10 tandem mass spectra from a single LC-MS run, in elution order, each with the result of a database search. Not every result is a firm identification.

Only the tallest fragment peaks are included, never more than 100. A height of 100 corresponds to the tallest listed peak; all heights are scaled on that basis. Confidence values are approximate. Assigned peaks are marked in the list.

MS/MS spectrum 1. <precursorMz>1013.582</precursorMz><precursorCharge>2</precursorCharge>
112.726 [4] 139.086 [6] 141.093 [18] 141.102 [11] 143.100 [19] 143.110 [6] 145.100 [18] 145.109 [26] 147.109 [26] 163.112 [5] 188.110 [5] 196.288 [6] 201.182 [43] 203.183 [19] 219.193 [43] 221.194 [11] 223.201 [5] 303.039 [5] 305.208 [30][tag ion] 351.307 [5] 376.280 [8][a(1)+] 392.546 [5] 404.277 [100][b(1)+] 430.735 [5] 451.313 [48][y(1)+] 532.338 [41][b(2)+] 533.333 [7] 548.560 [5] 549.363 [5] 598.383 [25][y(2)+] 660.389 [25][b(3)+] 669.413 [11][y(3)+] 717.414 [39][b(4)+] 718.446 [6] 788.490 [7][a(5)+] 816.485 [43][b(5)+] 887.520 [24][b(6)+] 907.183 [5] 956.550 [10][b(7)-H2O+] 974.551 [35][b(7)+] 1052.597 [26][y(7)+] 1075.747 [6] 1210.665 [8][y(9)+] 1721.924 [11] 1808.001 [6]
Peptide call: (+304.21)-VQQGVASPTNAAFK(+304.21) (confidence 99%)
PTMs: an iTRAQ 8-plex tag on the N-terminus and an iTRAQ 8-plex tag on K14 | Backbone bonds with an ion: 10 of 13 | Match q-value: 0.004

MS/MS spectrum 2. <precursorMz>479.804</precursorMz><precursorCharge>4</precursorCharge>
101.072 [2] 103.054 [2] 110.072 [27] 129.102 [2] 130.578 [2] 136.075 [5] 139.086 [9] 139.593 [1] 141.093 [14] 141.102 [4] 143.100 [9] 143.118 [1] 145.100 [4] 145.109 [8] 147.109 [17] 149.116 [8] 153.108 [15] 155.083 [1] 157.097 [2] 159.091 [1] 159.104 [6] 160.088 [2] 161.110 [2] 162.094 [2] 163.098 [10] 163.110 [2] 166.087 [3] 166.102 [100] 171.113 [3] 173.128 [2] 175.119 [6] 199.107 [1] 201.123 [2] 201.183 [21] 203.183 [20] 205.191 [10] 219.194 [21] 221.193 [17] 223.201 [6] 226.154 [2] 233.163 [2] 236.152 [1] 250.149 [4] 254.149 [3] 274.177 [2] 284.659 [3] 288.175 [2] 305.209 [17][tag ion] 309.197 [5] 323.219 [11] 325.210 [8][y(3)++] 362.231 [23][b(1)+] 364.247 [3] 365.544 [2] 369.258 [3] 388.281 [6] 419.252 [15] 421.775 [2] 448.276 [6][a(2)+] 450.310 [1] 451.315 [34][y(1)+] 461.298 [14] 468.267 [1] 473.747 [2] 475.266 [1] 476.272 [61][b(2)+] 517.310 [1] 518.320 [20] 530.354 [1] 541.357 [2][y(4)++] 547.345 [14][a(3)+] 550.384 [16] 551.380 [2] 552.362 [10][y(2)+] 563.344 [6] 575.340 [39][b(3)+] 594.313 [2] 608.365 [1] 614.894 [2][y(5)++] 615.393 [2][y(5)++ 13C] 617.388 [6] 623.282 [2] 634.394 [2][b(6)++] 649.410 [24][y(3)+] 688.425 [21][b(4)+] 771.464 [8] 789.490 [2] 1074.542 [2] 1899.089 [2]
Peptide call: (+304.21)-GNVLFK(+304.21)PTK(+304.21) (confidence 99%)
PTMs: an iTRAQ 8-plex tag on the N-terminus, an iTRAQ 8-plex tag on K6 and an iTRAQ 8-plex tag on K9 | Backbone bonds with an ion: 8 of 8 | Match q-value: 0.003

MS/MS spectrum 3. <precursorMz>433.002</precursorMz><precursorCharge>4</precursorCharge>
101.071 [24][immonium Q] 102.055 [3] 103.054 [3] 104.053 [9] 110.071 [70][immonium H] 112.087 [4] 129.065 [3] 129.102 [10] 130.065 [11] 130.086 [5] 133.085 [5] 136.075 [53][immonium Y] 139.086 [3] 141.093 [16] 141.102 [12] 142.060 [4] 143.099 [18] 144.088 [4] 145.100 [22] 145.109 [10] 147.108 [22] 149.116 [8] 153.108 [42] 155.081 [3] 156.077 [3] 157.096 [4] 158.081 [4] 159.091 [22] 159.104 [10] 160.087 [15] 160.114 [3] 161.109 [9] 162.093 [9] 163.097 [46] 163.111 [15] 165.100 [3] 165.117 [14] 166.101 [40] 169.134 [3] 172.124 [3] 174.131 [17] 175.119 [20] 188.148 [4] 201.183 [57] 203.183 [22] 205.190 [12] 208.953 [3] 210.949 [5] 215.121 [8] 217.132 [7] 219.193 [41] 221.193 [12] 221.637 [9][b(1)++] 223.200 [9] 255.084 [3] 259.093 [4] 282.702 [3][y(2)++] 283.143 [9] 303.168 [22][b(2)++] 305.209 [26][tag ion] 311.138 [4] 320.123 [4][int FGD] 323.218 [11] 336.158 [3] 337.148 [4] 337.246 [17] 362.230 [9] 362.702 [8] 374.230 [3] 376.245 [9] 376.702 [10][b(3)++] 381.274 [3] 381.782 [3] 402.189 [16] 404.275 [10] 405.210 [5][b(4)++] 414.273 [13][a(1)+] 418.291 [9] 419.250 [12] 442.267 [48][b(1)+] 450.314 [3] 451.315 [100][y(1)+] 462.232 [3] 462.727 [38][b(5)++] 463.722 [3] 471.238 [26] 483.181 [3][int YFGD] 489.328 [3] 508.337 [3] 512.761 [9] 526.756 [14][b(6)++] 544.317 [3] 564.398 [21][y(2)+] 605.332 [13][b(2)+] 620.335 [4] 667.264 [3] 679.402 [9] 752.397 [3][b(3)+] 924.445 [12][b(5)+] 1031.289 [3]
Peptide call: (+304.21)-HYFGDQLIK(+304.21) (confidence 99%)
PTMs: an iTRAQ 8-plex tag on the N-terminus and an iTRAQ 8-plex tag on K9 | Backbone bonds with an ion: 8 of 8 | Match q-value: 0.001

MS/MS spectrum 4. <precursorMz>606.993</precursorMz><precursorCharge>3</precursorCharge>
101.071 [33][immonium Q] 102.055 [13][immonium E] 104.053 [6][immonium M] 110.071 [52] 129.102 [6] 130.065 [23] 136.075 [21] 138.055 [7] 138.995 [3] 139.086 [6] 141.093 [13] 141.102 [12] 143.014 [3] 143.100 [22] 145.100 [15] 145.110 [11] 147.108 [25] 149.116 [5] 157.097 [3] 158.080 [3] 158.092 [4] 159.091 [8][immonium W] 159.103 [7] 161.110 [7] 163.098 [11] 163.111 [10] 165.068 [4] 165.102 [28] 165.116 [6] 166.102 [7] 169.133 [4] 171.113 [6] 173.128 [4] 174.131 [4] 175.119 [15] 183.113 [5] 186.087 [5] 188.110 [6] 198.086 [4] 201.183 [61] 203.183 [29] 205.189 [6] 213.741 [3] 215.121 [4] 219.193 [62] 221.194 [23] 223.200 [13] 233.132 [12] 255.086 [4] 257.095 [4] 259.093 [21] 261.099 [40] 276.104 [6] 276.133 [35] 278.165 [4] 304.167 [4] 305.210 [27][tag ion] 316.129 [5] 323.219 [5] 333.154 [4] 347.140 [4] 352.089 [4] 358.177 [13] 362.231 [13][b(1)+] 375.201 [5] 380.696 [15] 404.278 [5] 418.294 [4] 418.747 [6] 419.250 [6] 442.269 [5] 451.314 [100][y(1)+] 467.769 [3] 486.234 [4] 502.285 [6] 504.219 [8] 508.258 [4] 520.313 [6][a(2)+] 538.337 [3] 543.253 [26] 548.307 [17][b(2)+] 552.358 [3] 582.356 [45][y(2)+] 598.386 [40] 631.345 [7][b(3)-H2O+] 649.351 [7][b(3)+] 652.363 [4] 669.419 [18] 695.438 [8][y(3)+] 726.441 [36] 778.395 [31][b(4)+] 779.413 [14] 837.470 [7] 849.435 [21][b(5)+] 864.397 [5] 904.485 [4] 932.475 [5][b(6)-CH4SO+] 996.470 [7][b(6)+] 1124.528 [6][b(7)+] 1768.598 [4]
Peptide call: (+304.21)-GWTEAM(+15.99)QLMK(+304.21) (confidence 99%)
PTMs: an iTRAQ 8-plex tag on the N-terminus, oxidation on M6 and an iTRAQ 8-plex tag on K10 | Backbone bonds with an ion: 9 of 9 | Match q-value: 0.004

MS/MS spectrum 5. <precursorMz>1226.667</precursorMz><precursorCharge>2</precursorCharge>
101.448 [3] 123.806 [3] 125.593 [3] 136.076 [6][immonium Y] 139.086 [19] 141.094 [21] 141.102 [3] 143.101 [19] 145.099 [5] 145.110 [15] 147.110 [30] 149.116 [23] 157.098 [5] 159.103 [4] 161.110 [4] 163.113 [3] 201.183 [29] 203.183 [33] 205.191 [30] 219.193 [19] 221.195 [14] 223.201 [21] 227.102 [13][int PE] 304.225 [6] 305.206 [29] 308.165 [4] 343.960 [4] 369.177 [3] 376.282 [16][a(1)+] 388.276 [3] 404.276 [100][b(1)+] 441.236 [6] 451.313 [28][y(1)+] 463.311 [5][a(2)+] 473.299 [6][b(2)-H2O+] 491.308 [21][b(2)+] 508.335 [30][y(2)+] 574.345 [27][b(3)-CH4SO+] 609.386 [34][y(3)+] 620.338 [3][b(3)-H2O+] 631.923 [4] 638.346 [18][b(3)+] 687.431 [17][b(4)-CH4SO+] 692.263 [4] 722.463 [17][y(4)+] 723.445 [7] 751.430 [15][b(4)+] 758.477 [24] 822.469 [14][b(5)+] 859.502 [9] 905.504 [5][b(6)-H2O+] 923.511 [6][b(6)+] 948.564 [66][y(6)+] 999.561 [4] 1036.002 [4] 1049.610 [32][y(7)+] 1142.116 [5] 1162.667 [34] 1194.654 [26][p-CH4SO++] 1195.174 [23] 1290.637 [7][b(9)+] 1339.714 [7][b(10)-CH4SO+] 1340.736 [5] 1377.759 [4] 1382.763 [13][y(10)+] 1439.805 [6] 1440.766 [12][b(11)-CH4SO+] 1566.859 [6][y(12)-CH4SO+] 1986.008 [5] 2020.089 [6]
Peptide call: (+304.21)-VSM(+15.99)LATM(+15.99)GYITPEITGK(+304.21) (confidence 65%) / (+304.21)-VSM(+15.99)LATM(+15.99)GYITPELTGK(+304.21) (confidence 30%)

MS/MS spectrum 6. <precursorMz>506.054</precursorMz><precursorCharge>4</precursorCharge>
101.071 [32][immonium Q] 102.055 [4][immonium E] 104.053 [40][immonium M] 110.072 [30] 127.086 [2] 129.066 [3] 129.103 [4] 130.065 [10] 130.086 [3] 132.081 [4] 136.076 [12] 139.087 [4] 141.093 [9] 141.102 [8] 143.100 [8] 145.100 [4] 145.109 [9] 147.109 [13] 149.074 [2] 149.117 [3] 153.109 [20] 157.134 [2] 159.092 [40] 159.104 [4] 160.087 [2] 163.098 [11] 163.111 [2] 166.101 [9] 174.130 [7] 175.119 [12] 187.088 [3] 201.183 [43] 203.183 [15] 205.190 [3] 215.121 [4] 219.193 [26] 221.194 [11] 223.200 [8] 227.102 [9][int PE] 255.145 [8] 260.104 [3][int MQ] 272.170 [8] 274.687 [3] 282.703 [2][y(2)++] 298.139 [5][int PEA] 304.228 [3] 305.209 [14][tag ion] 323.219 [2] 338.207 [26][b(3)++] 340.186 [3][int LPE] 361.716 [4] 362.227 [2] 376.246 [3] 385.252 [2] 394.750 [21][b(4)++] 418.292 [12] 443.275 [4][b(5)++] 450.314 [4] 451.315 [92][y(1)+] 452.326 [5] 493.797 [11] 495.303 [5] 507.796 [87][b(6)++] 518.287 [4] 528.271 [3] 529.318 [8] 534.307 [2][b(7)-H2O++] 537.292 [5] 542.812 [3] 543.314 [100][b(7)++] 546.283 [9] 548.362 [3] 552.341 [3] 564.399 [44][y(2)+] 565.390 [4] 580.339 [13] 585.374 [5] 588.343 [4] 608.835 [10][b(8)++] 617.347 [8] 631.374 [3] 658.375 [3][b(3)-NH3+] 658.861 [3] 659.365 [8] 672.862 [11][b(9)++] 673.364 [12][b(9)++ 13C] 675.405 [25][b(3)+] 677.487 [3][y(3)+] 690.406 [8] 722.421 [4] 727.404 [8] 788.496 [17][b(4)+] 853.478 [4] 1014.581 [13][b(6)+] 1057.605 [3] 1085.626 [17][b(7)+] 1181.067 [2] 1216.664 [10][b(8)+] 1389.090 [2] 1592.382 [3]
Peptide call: (+304.21)-RVDLPEAMQILK(+304.21) (confidence 99%)
PTMs: an iTRAQ 8-plex tag on the N-terminus and an iTRAQ 8-plex tag on K12 | Backbone bonds with an ion: 9 of 11 | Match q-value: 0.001

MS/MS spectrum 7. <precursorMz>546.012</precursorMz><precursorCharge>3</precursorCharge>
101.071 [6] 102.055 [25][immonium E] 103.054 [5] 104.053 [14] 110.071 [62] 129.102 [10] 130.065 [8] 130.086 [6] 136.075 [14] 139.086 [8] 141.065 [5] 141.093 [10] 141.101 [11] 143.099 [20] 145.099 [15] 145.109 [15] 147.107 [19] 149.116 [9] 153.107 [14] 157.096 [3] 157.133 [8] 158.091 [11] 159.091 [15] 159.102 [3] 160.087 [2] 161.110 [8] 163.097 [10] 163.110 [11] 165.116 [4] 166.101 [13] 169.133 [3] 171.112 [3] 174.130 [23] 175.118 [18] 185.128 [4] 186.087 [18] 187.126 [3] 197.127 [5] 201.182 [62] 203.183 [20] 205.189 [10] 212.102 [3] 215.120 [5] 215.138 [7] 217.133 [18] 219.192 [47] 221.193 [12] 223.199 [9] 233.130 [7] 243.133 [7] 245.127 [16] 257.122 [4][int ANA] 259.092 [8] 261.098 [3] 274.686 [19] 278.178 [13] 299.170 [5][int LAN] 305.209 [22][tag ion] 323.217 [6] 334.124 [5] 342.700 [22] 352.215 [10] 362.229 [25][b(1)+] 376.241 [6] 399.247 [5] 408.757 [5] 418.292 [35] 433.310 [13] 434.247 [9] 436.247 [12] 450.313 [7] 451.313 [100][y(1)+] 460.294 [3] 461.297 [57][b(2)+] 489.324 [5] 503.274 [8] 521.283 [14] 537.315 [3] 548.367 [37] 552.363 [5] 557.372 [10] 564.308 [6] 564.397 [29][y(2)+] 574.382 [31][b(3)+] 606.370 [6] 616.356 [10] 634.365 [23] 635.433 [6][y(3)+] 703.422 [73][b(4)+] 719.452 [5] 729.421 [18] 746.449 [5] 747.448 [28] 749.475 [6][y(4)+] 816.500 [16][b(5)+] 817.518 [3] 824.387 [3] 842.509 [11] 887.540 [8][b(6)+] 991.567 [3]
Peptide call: (+304.21)-GVIELANALK(+304.21) (confidence 99%)
PTMs: an iTRAQ 8-plex tag on the N-terminus and an iTRAQ 8-plex tag on K10 | Backbone bonds with an ion: 9 of 9 | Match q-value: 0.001

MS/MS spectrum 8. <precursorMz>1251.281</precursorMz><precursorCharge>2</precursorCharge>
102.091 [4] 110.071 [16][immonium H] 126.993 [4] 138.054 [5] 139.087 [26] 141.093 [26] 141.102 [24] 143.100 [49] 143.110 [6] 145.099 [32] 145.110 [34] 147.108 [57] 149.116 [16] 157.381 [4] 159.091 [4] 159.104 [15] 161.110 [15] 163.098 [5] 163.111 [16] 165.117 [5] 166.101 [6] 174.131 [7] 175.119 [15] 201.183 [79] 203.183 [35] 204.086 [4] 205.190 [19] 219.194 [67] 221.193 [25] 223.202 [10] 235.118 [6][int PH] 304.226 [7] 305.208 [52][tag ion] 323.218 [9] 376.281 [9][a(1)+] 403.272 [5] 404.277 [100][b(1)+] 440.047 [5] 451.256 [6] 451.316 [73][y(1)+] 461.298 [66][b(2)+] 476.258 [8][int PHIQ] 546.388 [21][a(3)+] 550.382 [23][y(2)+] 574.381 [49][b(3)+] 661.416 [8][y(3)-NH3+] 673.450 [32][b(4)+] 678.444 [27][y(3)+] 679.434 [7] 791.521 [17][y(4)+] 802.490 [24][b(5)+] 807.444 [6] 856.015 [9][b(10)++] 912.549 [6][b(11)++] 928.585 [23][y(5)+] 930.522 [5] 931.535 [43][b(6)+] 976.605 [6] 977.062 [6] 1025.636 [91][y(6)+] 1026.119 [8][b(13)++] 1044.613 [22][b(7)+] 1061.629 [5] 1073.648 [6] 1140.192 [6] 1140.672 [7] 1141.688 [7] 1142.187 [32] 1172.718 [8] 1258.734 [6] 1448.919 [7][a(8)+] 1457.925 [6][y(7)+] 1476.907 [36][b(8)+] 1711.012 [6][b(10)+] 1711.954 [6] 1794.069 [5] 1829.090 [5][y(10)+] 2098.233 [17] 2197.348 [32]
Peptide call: (+304.21)-VGLVEELK(+304.21)PHIQVK(+304.21) (confidence 60%) / (+304.21)-VGLVEELK(+304.21)PHLQVK(+304.21) (confidence 35%)

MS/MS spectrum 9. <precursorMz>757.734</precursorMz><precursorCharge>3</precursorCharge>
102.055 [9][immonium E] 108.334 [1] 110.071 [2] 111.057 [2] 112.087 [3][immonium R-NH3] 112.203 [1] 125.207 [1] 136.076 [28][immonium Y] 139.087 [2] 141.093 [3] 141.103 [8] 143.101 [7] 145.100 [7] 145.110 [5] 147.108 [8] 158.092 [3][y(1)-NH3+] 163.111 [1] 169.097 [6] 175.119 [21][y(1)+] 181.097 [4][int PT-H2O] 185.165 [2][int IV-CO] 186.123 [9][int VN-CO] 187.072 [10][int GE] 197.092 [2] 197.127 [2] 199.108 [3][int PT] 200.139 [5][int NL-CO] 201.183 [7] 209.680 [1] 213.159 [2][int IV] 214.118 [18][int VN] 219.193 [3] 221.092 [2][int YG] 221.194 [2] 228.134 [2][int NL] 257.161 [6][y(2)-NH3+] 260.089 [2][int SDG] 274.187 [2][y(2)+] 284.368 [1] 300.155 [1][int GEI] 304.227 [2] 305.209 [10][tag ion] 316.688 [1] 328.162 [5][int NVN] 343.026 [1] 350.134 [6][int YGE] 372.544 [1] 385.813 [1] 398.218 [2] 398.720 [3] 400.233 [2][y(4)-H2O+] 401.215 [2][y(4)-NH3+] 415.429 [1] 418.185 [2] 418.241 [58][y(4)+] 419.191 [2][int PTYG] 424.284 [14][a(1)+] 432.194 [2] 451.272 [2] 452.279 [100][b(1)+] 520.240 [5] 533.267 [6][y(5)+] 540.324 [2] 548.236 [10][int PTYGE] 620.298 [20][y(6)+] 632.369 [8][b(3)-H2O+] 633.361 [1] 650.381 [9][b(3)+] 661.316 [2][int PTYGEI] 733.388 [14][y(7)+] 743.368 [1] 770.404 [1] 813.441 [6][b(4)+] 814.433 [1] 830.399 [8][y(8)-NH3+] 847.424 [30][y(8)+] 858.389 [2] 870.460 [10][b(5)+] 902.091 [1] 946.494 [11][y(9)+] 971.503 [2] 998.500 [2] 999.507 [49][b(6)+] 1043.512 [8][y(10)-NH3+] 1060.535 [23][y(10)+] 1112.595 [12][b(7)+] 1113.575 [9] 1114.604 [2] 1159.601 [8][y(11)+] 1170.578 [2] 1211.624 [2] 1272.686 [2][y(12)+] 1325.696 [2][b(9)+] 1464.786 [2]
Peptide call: (+304.21)-FPTYGEIVNVNLSDGSVR (confidence 99%)
PTMs: an iTRAQ 8-plex tag on the N-terminus | Backbone bonds with an ion: 15 of 17 | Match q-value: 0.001

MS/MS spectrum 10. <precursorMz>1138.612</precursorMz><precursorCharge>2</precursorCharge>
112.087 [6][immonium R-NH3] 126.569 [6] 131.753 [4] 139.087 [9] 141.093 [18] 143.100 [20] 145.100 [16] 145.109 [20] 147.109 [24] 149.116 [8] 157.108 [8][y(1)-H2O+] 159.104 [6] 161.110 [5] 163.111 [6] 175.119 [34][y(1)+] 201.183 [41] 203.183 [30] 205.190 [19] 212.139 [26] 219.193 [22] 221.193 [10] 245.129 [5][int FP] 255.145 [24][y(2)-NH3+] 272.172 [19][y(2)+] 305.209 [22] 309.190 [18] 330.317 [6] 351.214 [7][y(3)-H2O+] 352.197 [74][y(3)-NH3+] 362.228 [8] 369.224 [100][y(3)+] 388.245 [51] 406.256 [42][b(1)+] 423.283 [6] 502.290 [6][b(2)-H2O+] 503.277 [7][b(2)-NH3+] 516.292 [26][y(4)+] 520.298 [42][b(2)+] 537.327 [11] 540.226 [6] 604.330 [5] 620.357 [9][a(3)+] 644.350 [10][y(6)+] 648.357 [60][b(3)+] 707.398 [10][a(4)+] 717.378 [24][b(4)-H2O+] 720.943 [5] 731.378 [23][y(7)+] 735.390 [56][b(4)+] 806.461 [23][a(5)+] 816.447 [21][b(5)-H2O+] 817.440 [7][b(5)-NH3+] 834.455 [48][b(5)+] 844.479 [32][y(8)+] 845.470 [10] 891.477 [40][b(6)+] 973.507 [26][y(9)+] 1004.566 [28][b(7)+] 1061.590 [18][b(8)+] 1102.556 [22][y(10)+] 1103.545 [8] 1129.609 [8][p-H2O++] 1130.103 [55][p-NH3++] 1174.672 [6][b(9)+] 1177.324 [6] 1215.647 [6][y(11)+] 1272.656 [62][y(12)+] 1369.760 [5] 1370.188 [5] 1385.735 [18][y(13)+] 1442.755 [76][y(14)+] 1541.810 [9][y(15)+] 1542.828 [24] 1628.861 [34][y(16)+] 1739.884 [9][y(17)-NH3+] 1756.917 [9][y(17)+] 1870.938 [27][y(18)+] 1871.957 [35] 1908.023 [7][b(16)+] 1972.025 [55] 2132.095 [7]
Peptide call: (+304.21)-TNQSVGLGIEELSGAFPPR (confidence 99%)
PTMs: an iTRAQ 8-plex tag on the N-terminus | Backbone bonds with an ion: 17 of 18 | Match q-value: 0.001

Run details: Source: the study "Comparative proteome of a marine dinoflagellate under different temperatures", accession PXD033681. Source species: Prorocentrum donghaiense. The protease used was trypsin. Spectra were recorded on Q Exactive using HCD fragmentation.